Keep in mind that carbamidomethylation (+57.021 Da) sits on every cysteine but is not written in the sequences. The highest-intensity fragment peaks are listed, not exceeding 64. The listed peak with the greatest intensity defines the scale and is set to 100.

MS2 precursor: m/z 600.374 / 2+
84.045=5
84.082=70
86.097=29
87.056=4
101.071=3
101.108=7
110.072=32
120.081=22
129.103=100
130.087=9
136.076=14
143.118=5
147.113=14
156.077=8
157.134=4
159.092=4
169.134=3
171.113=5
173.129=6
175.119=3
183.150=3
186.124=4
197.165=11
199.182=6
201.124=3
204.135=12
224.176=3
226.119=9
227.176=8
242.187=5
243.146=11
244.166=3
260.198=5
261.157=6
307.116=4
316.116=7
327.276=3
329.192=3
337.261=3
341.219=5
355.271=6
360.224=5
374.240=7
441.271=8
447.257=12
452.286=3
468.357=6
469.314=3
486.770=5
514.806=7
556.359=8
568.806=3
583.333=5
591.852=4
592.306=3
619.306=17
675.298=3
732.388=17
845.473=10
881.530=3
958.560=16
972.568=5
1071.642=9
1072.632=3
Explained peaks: imm. K-NH3 (84.082), imm. L/I (86.097), a1 (101.108), y1-H2O (129.103), y1-NH3 (130.087), y1 (147.113), y2-H2O (186.124), y2 (204.135), b2-H2O (224.176), b2 (242.187), a3 (327.276), b3-H2O (337.261), b3 (355.271), y4 (360.224), y5 (447.257), b4 (468.357), y7 (619.306), y8 (732.388), y9 (845.473), y10 (958.560), y11 (1071.642)
Best candidate: KLLLIGDSGVGK [favoured, 80%]; alternatively KLLIIGDSGVGK [outside chance, 20%]

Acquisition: Sample species: Homo sapiens. Sample conditions: material: glioblastoma cell line cells. Fragmentation = HCD.